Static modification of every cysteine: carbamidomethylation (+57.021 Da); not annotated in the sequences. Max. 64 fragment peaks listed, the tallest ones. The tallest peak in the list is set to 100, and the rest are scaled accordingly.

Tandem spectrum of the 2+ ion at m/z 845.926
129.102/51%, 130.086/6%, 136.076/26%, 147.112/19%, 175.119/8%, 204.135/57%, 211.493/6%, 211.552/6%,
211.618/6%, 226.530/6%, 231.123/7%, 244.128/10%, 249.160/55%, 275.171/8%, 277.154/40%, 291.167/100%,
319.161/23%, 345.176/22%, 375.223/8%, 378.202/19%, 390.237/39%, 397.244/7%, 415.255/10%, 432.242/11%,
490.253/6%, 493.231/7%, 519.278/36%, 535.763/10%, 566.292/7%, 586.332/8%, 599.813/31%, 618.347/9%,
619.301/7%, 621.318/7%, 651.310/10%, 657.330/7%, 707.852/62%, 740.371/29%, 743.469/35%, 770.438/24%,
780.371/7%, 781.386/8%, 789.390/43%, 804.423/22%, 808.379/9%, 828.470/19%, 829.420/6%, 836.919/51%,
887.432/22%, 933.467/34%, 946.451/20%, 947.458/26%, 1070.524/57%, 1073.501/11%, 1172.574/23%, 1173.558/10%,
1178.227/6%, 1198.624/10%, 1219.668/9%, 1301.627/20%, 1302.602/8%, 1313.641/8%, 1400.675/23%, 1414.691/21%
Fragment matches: [(291.167, "y3"), (707.852, "y12++"), (204.135, "y2"), (1070.524, "y9"), (249.160, "a2"), (836.919, "p-H2O++"), (129.102, "y1-H2O"), (789.390, "y13++"), (277.154, "b2"), (390.237, "y4"), (519.278, "y5"), (933.467, "y8"), (599.813, "y10++"), (740.371, "b6-H2O"), (136.076, "immonium Y"), (1400.675, "b11"), (1172.574, "b9"), (804.423, "y7"), (345.176, "int. TDK"), (887.432, "b7"), (1414.691, "y12"), (1301.627, "b10"), (147.112, "y1"), (378.202, "b3"), (1073.501, "b8"), (1198.624, "y10"), (535.763, "y9++"), (651.310, "b10++"), (244.128, "int. DK"), (618.347, "y6"), (1313.641, "y11"), (780.371, "y13-H2O++"), (493.231, "b4"), (621.318, "b5"), (657.330, "y11++"), (130.086, "y1-NH3")]
Proposed sequence: LYTDKHEWVEVSGK, 0.99
Mods: none; Chemical formula: C77H115N19O24; Monoisotopic mass: 1689.8362 Da; Bonds covered: 13 of 13; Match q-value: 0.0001; From protein: Glycine cleavage system H protein (PSYICH_LOCUS9288, A0A9P0GCI5); Order not shown by the fragments: none

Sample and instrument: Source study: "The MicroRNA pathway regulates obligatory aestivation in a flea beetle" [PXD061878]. Sample organism: Psylliodes chrysocephalus. Conditions of this sample: material: whole body, adult females (pool of 4). Digestion: trypsin. Acquisition details: instrument Q Exactive, fragmentation HCD.